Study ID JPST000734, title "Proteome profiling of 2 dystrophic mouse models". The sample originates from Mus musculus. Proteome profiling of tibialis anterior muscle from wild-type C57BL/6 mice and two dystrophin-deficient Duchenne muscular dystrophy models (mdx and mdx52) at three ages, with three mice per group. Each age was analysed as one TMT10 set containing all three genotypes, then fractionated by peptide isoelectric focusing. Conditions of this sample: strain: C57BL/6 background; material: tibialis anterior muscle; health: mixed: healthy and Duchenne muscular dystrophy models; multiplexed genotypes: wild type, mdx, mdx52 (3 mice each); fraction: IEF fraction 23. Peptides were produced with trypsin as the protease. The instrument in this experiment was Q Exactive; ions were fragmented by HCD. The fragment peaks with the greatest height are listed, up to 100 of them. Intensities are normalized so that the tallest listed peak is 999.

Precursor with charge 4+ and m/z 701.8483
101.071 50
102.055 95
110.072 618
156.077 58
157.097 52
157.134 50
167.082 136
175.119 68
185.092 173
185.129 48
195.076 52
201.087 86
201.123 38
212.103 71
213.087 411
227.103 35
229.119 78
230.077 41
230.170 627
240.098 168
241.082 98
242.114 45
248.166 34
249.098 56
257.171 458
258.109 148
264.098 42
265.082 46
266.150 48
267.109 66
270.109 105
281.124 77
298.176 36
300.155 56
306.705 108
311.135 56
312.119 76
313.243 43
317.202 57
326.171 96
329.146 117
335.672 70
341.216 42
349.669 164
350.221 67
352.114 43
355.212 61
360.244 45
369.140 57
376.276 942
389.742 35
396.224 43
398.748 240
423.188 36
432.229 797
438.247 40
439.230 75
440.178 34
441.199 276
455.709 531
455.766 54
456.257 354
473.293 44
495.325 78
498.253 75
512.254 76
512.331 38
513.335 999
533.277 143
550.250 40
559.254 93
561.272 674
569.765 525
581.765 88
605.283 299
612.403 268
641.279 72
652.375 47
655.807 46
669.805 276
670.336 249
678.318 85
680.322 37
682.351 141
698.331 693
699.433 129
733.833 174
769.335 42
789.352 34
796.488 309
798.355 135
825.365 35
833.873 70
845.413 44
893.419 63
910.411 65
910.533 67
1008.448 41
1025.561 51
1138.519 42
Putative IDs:
- (+229.16)-SDEHPDLDAEQEALDNPSVHK(+229.16) [confident]
Elemental formula: C113[13C]8H188N30[15N]2O44
Theoretical neutral mass: 2803.3666 Da
Matched intensity: 83%
Backbone bonds with an ion: 19 of 20
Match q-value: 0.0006
Taxon: Mus musculus
Precursor neutral mass: 2803.364 Da
Residues the ladder does not order: P5-D6
Peaks accounted for: 376.276 -> y_1; 513.335 -> y_2; 257.171 -> y_2^2; 612.403 -> y_3; 306.705 -> y_3^2; 699.433 -> y_4; 350.221 -> y_4^2; 796.488 -> y_5; 398.748 -> y_5^2; 910.533 -> y_6; 455.766 -> y_6^2; 1025.561 -> y_7; 317.202 -> b_1; 432.229 -> b_2; 561.272 -> b_3; 698.331 -> b_4; 349.669 -> b_4^2; 910.411 -> b_6; 455.709 -> b_6^2; 512.254 -> b_7^2; 1138.519 -> b_8; 569.765 -> b_8^2; 605.283 -> b_9^2; 669.805 -> b_10^2; 733.833 -> b_11^2; 798.355 -> b_12^2; 833.873 -> b_13^2; 495.325 -> y_2-H2O; 341.216 -> y_4-H2O^2; 389.742 -> y_5-H2O^2; 680.322 -> b_4-H2O; 789.352 -> b_12-H2O^2; 825.365 -> b_13-NH3^2; 533.277 -> a_3; 670.336 -> a_4; 157.097 -> internal PS-CO; 157.134 -> internal AL-CO; 167.082 -> internal PS-H2O; 185.092 -> internal PS; 185.129 -> internal AL; 201.087 -> internal AE; 201.123 -> internal DL-CO; 212.103 -> internal NP; 213.087 -> internal PD; 229.119 -> internal DL; 230.077 -> internal DN; 240.098 -> internal EQ-H2O; 249.098 -> internal EH-H2O; 258.109 -> internal EQ; 267.109 -> internal EH; 300.155 -> internal LDA; 311.135 -> internal AEQ-H2O; 326.171 -> internal PDL; 329.146 -> internal AEQ; 441.199 -> internal PDLD; 641.279 -> internal PDLDAE; 101.071 -> Q immonium; 102.055 -> E immonium; 110.072 -> H immonium; 230.170 -> tag ion